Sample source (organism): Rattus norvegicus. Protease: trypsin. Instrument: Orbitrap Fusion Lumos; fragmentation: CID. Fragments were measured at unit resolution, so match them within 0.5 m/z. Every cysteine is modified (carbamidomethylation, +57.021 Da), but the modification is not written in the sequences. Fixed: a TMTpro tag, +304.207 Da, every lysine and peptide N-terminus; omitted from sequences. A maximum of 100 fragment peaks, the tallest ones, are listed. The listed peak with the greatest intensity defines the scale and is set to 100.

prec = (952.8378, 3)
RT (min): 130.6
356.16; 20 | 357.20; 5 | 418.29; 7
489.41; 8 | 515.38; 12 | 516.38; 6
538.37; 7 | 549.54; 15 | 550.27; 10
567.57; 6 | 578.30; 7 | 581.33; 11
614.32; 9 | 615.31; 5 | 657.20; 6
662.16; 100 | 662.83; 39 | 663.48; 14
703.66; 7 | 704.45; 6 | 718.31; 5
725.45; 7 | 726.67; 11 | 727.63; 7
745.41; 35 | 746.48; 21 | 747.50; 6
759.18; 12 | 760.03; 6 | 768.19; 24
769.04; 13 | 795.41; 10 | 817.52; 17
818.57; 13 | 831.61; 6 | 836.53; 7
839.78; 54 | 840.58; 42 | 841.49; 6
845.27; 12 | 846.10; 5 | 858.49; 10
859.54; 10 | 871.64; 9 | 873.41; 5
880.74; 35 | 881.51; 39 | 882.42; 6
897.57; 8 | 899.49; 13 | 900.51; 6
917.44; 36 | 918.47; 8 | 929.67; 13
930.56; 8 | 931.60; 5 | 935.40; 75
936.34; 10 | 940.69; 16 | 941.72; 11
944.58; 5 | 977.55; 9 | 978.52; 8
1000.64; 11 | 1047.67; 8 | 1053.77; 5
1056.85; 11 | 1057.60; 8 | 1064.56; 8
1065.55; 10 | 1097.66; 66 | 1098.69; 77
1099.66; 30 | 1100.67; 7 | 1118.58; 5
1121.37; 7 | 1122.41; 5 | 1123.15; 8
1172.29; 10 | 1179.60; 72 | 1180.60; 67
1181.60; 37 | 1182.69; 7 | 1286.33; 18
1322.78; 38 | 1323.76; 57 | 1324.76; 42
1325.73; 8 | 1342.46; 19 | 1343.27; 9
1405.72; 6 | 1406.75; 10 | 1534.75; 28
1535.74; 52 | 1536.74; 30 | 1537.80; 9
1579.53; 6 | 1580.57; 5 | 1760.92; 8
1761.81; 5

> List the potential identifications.
LAGTGLCSDPEEPGAPAAIMVNLLR
Probability correct: 0.99

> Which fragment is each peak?
515.38 y4, 614.32 y5, 745.41 y6, 858.49 y7, 929.67 y8, 1000.64 y9, 1097.66 y10, 549.54 y10 2+, 1322.78 y13, 662.16 y13 2+, 726.67 y14 2+, 839.78 y16 2+, 940.69 y18 2+, 418.29 b1, 489.41 b2, 704.45 b5, 817.52 b6, 977.55 b7, 1064.56 b8, 1179.60 b9, 1405.72 b11, 1534.75 b12, 768.19 b12 2+, 845.27 b14 2+, 880.74 b15 2+, 1056.85 b19 2+, 871.64 b15-H2O 2+, 1047.67 b19-H2O 2+, 746.48 y6 iso1, 930.56 y8 iso1, 1180.60 b9 iso1

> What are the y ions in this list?
y4, y5, y6, y7, y8, y9, y10, y13, y14, y16 and y18.

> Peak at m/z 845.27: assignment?
You are looking at b14 2+ at m/z 845.27, which corresponds to the first 14 residues (LAGTGLCSDPEEPG), charge 2+.

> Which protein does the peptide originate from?
NLR family member X1 (Nlrx1, Q5FVQ8), residues 251 to 275.